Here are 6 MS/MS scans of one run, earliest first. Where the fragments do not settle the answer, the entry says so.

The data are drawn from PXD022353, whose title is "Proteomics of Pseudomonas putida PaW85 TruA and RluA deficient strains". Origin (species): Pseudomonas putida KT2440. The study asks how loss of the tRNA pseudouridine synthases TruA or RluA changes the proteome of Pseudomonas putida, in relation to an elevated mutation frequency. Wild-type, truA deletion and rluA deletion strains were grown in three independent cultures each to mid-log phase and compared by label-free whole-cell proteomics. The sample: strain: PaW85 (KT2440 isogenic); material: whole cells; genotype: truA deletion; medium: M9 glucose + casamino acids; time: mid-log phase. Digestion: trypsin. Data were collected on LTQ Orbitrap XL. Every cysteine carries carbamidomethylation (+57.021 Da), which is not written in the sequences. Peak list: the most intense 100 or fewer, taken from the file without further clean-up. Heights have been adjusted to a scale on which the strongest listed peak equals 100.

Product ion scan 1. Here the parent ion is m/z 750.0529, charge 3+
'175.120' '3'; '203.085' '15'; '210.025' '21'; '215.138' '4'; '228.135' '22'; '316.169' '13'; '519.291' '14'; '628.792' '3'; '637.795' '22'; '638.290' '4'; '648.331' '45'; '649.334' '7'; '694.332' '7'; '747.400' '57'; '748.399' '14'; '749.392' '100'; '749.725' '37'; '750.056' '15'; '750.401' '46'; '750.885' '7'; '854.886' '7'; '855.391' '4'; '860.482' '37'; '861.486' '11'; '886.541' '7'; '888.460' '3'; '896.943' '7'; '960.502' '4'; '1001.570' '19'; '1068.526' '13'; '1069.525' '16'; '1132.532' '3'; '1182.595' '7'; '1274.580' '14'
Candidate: LTEQGLRCDSNILVETATAR selected as M+1
Probability: 0.90
PTMs: only the fixed ones
Protein's organism: Pseudomonas putida
Annotated peaks: 175.120 (y1) | 519.291 (y5) | 648.331 (y6) | 747.400 (y7) | 860.482 (y8) | 888.460 (y16++) | 215.138 (b2) | 1274.580 (b11) | 637.795 (b11++) | 694.332 (b12++) | 628.792 (b11-H2O++) | 228.135 (internal NI) | 649.334 (y6 M+1) | 748.399 (y7 M+1) | 861.486 (y8 M+1)

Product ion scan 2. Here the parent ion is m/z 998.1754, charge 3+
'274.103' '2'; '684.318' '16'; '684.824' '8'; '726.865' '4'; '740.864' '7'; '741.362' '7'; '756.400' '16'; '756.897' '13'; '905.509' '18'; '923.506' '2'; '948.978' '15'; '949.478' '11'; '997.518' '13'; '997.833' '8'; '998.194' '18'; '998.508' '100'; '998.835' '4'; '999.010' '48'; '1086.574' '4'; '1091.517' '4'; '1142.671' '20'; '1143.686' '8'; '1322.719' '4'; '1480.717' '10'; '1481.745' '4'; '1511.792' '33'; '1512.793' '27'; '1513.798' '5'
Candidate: MTHCFALAHLQGIPGSLAYAEHGVAALR selected as M+1
Probability: 0.60
Could also be: other - 0.40
Annotated peaks: 923.506 (y9) | 1086.574 (y10) | 1511.792 (y15) | 756.400 (y15++) | 684.318 (b12++) | 1480.717 (b13) | 740.864 (b13++) | 997.833 (precursor+++) | 684.824 (b12++ M+1) | 741.362 (b13++ M+1) | 756.897 (y15++ M+1) | 1512.793 (y15 M+1) | 1513.798 (y15 M+2)

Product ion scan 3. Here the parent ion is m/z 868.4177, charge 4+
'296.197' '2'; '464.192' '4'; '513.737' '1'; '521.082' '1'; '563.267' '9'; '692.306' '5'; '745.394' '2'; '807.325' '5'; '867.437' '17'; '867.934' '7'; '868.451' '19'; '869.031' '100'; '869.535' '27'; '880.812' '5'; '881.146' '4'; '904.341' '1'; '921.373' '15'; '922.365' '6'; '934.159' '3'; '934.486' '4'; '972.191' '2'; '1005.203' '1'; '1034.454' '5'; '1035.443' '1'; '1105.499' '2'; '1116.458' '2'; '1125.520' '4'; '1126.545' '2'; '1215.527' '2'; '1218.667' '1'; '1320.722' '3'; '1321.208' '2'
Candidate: VLANEGCADADVVLVQHQPSLFALNDEVCER selected as M+2
Probability: 0.80
Could also be: other - 0.20
Annotated peaks: 464.192 (y3) | 563.267 (y4) | 692.306 (y5) | 807.325 (y6) | 921.373 (y7) | 1034.454 (y8) | 1105.499 (y9) | 1116.458 (b11) | 1215.527 (b12) | 904.341 (y7-NH3)

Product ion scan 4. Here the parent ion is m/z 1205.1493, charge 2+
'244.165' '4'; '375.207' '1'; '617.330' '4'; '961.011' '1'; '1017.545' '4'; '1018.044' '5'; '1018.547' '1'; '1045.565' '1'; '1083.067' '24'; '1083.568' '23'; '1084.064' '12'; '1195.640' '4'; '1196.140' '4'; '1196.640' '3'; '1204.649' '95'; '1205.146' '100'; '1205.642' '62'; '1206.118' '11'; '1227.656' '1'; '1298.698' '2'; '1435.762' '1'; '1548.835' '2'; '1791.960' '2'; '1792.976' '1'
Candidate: AIESITLDREVAHLKDELMPK selected as M+1
Probability: 0.90
PTMs: none
Protein's organism: Pseudomonas putida
Annotated peaks: 244.165 (y2) | 375.207 (y3) | 617.330 (y5) | 1227.656 (b11) | 1298.698 (b12) | 1435.762 (b13) | 1548.835 (b14) | 1791.960 (b16) | 961.011 (b17++) | 1017.545 (b18++) | 1083.067 (b19++) | 1195.640 (precursor-H2O++) | 1204.649 (precursor++) | 1018.044 (b18++ M+1) | 1018.547 (b18++ M+2) | 1083.568 (b19++ M+1) | 1084.064 (b19++ M+2) | 1196.140 (precursor-H2O++ M+1) | 1196.640 (precursor-H2O++ M+2) | 1205.146 (precursor++ M+1) | 1205.642 (precursor++ M+2) | 1792.976 (b16 M+1)

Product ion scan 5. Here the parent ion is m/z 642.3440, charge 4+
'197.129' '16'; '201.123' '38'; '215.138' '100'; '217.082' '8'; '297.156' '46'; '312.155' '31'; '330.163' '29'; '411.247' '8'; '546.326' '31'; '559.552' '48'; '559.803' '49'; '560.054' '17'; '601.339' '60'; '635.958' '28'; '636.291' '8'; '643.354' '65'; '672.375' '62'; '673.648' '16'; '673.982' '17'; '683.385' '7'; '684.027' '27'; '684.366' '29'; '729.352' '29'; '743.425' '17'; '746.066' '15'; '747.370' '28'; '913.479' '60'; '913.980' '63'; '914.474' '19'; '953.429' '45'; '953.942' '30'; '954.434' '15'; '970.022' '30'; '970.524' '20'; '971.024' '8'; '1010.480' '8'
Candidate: ELSPAQISELMHLSDKLAGLNAAR selected as M+2
Probability: 0.85
Could also be: other - 0.15
PTMs: none
Protein's organism: Pseudomonas putida
Annotated peaks: 601.339 (y6) | 672.375 (y7) | 683.385 (y13++) | 913.479 (y17++) | 970.022 (y18++) | 559.552 (y21++++) | 330.163 (b3) | 312.155 (b3-H2O) | 215.138 (a2) | 201.123 (internal LS) | 217.082 (internal SE) | 297.156 (internal PAQ) | 559.803 (y21++++ M+1) | 560.054 (y21++++ M+2) | 913.980 (y17++ M+1) | 914.474 (y17++ M+2) | 970.524 (y18++ M+1) | 971.024 (y18++ M+2)

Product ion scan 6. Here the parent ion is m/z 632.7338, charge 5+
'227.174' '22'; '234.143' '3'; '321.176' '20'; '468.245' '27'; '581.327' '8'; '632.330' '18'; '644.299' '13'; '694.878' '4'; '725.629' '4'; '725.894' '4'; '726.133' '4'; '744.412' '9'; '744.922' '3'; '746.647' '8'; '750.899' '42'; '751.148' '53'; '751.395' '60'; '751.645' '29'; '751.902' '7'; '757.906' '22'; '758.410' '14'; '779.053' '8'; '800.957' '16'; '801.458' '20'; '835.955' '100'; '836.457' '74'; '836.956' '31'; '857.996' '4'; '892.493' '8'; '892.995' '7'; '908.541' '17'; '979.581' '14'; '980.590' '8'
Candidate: SATGVKDEDYIEHLLVANSHATLLLFSSK selected as M+1
Probability: 0.90
PTMs: none
Protein's organism: Pseudomonas putida
Annotated peaks: 234.143 (y2) | 321.176 (y3) | 468.245 (y4) | 581.327 (y5) | 908.541 (y8) | 979.581 (y9) | 694.878 (y13++) | 744.412 (y14++) | 800.957 (y15++) | 801.458 (y15++ M+1) | 980.590 (y9 M+1)